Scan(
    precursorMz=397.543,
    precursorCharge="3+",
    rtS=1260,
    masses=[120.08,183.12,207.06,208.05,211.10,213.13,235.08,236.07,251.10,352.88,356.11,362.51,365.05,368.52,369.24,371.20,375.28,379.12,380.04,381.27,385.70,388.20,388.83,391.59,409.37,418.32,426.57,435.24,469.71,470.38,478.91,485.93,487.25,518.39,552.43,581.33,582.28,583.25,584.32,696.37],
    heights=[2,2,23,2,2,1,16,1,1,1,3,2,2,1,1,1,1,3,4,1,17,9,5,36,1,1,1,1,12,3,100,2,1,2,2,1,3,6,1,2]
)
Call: SFSQKGSLISH
Estimated probability: 99%
Not ruled out: none
Mods: none
Formula: C52H83N15O17
Cleavages seen: 2 of 10
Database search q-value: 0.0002
Neutral mass: 1189.607 Da
Termini: one end was not made by the enzyme
Fragment ions:
207.06 → a2
235.08 → b2
356.11 → y3
391.59 → prec-H2O+++
469.71 → y9-H2O++
478.91 → y9++

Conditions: Recorded for this sample: run type: standard; material: synthetic tryptic peptide pool. Precursors were fragmented using CID; instrument: Orbitrap Fusion ETD. MS2 resolution: low (0.5 m/z tolerance). These are synthetic peptides, not a digest.